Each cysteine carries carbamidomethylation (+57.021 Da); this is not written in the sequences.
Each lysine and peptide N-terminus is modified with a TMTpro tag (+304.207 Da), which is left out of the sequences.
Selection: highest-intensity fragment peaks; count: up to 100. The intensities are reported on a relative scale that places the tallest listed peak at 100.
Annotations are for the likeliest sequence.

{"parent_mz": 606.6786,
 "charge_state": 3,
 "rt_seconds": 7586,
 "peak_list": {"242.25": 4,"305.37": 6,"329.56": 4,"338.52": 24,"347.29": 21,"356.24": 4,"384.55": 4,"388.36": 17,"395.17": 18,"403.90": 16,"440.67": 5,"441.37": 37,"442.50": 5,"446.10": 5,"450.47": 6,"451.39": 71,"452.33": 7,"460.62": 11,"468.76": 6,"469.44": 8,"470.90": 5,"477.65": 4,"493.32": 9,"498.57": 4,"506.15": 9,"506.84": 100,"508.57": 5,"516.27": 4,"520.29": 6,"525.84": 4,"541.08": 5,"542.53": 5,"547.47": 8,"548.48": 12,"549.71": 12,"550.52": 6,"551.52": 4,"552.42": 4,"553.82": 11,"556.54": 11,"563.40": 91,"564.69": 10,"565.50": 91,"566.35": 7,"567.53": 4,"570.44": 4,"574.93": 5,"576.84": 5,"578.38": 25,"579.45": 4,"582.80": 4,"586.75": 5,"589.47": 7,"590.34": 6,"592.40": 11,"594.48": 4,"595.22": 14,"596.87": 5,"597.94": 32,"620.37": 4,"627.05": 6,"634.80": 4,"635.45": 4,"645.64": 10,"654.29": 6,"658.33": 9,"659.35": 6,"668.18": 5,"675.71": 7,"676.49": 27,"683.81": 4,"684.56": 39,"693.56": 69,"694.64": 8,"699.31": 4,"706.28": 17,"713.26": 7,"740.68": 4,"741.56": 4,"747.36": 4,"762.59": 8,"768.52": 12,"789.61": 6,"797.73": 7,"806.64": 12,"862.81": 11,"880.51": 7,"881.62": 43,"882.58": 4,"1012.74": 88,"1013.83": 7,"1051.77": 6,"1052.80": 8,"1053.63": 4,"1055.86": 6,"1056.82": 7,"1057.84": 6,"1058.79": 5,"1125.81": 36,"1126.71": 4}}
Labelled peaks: 451.39: y1 | 565.50: y2 | 693.56: y3 | 347.29: y3++ | 806.64: y4 | 403.90: y4++ | 469.44: y5++ | 768.52: b3 | 881.62: b4 | 441.37: b4++ | 1012.74: b5 | 506.84: b5++ | 1125.81: b6 | 563.40: b6++ | 684.56: b8++ | 547.47: y2-H2O | 548.48: y2-NH3 | 676.49: y3-NH3 | 452.33: y1 M+1 | 566.35: y2 M+1 | 694.64: y3 M+1 | 882.58: b4 M+1 | 1013.83: b5 M+1 | 1126.71: b6 M+1
Top candidate: WYNLMIQNK
Confidence: 99%
Mods: only the fixed ones; Calculated monoisotopic mass: 1817.0155 Da; Precursor mass error: -0.8 ppm; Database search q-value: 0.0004; Protein: Succinate-semialdehyde dehydrogenase, mitochondrial (ALDH5A1, P51649); Protein positions: 127-135; Organism: Homo sapiens; Precursor neutral mass: 1817.014 Da; Residues the ladder does not order: W1-N3

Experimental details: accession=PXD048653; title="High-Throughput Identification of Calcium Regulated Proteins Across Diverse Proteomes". organism=Homo sapiens. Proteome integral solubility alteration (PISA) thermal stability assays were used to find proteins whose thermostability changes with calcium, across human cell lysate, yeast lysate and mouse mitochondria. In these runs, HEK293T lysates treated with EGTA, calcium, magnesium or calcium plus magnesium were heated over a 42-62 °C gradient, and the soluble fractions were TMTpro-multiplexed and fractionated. Sample conditions: strain: HEK293T; material: cell lysate, soluble fraction after heating; treatment: thermal gradient 42-62 °C (PISA). Proteolytic enzyme: trypsin. Instrument = Orbitrap Eclipse; fragmentation = CID. Fragment tolerance: 0.5 m/z.